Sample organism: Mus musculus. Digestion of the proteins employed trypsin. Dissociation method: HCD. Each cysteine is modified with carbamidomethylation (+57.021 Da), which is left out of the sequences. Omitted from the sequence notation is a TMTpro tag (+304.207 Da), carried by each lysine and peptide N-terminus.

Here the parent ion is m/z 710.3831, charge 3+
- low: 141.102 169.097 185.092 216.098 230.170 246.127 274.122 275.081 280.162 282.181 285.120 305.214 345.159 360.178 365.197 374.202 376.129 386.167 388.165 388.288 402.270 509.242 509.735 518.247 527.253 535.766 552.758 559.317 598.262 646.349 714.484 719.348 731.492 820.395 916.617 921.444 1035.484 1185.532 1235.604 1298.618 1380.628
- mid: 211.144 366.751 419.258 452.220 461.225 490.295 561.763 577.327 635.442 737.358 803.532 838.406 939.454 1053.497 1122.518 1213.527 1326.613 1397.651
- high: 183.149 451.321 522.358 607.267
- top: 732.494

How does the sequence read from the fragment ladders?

With m/z 710.3831 and charge 3+, the precursor has a neutral mass of 2128.127 Da.

y series, C-terminal end first, starting from the mass of water plus a proton (19.018):
y1 451.321: +432.303 = K(+304.21)
y2 522.358: +71.037 = A
y3 635.442: +113.084 = L/I
y4 732.494: +97.052 = P
y5 803.532: +71.038 = A
y6 916.617: +113.085 = L/I
Gap from the last y ion to MH+: 1212.52 = a stretch that the mass alone does not identify

b series (read from the N-terminus; start 1.007, a proton):
b1 419.258: +418.251 = N with the terminal +304.21
b2 490.295: +71.037 = A
b3 577.327: +87.032 = S
b4 737.358: +160.031 = C(+57.02)
b5 838.406: +101.048 = T
b6 939.454: +101.048 = T
b7 1053.497: +114.043 = N
b8 1213.527: +160.030 = C(+57.02)
b9 1326.613: +113.086 = L/I
b10 1397.651: +71.038 = A

The matched sequence, NASCTTNCLAPLAK, has a theoretical mass of 2128.127 Da. The masses do not tell L from I, so that choice is not read from the ladders.

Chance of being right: 0.99
Explained peaks:
451.321  y1
522.358  y2
635.442  y3
732.494  y4
366.751  y4++
803.532  y5
402.270  y5++
916.617  y6
419.258  b1
490.295  b2
577.327  b3
737.358  b4
838.406  b5
939.454  b6
1053.497  b7
1213.527  b8
1326.613  b9
1397.651  b10
714.484  y4-H2O
559.317  b3-H2O
719.348  b4-H2O
820.395  b5-H2O
921.444  b6-H2O
1035.484  b7-H2O
1380.628  b10-NH3
1185.532  a8
1298.618  a9
141.102  internal AP-CO
169.097  internal AP
183.149  internal PL-CO
211.144  internal PL
216.098  internal TN
246.127  internal CL-CO
274.122  internal CL
275.081  internal NC
282.181  internal LAP
345.159  internal CLA
376.129  internal TNC
388.165  internal NCL
305.214  intact tag